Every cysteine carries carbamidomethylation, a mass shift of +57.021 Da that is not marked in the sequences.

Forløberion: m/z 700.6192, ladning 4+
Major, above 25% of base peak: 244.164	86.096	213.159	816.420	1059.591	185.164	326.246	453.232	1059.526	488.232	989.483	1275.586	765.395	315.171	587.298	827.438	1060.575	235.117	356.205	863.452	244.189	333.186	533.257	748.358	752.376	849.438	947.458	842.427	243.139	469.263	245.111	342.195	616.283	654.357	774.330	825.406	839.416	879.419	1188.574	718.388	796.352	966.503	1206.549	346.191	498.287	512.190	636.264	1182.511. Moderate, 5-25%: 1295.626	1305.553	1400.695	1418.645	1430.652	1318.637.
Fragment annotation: Imm-L/I 86.10, y10 1059.59, b20-NH3++ 1059.53, b8 989.48, b15++ 827.44, y6++ 333.19, b7 842.43, b13 1400.70
Likeliest peptide: SRIDPWSFVSAGPRPSPLPSPQPAPR
Reliability: low
Not ruled out: -

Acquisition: The sample was sourced from Homo sapiens. Peptides were generated by digestion with trypsin. Mass spectrometer used: TripleTOF 5600.